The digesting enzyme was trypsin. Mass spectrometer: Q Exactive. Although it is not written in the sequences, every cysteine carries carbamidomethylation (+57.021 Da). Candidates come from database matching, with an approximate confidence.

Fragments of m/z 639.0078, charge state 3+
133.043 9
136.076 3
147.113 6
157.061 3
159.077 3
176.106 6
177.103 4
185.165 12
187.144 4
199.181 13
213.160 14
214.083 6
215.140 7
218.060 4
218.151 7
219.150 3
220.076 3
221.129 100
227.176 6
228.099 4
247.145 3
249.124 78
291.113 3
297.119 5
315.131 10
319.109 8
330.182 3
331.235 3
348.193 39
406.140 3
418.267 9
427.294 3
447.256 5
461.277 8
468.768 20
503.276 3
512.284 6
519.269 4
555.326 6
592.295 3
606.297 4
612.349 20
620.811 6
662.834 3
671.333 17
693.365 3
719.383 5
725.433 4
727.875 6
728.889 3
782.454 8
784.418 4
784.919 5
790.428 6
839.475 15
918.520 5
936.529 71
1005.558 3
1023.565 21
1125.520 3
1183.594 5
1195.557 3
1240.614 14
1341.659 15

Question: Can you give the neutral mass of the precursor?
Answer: The value is 1914.002 Da, the product of (m/z − 1.00728) and 3.

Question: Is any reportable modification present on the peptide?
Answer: No, none.

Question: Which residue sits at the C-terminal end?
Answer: K = lysine.

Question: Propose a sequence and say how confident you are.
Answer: TFVLITGCSPGGIGHSLAK
Certainty: high
Other possibilities: none

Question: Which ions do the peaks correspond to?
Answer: immonium C(cam) (133.043) | y1 (147.113) | internal-TG (159.077) | internal-VL-CO (185.165) | internal-IT-CO (187.144) | internal-LI-CO (199.181) | internal-VL (213.160) | internal-IT (215.140) | internal-GC (218.060) | y2 (218.151) | internal-FV-CO (219.150) | a2 (221.129) | internal-LI (227.176) | internal-FV (247.145) | b2 (249.124) | internal-TGC (319.109) | b3-H2O (330.182) | y3 (331.235) | b3 (348.193) | internal-TGCS (406.140) | y4 (418.267) | internal-VLIT (427.294) | b4 (461.277) | y10++ (468.768) | y11-H2O++ (503.276) | y11++ (512.284) | internal-PGGIGH (519.269) | y5 (555.326) | y12++ (592.295) | y6 (612.349) | y13++ (620.811) | y14++ (671.333) | y7 (725.433) | y15++ (727.875) | y8 (782.454) | y16++ (784.418) | y16++ iso1 (784.919) | y9 (839.475) | y10-H2O (918.520) | y10 (936.529) | y11-H2O (1005.558) | y11 (1023.565) | y12 (1183.594) | y13 (1240.614) | y14 (1341.659)

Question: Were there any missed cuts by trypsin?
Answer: The peptide contains none.

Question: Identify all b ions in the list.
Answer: b2, b3 and b4.